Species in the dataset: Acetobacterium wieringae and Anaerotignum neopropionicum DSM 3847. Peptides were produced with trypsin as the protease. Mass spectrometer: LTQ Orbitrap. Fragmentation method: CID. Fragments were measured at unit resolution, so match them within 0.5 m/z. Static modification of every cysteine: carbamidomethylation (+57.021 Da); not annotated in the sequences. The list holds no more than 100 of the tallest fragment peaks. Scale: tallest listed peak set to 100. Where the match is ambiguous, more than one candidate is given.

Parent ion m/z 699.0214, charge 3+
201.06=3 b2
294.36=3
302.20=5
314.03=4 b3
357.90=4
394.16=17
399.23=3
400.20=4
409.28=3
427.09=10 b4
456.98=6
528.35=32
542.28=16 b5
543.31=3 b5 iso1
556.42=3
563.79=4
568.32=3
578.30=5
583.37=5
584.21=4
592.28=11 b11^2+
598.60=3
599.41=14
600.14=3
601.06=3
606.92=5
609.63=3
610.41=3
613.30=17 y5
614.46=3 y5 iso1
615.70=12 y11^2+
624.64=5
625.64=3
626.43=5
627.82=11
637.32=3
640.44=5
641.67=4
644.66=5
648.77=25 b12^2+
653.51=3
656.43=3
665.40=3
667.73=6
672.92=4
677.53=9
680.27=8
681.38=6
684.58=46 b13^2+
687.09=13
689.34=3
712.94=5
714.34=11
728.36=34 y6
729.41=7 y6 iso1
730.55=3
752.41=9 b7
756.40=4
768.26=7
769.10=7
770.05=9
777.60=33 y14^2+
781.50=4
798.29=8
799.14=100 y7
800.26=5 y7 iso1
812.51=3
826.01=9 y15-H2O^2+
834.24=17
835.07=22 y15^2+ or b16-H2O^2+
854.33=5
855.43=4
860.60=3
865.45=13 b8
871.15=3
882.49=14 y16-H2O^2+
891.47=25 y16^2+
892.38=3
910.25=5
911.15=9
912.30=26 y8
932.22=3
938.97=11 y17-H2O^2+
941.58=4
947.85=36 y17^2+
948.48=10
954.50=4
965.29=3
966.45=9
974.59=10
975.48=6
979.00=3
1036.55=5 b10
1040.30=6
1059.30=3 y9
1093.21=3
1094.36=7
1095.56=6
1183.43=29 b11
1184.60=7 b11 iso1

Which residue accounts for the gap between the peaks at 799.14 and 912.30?
A gap of 113.16 fits leucine or isoleucine (L/I), residue mass 113.08.

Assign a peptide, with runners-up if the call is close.
AEILDPIINGFIADGM(ox)DFK
Estimated probability: 99%
Also possible: none found

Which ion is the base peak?
m/z 799.14 represents y7, namely the last 7 residues (ADGMDFK), charge 1+.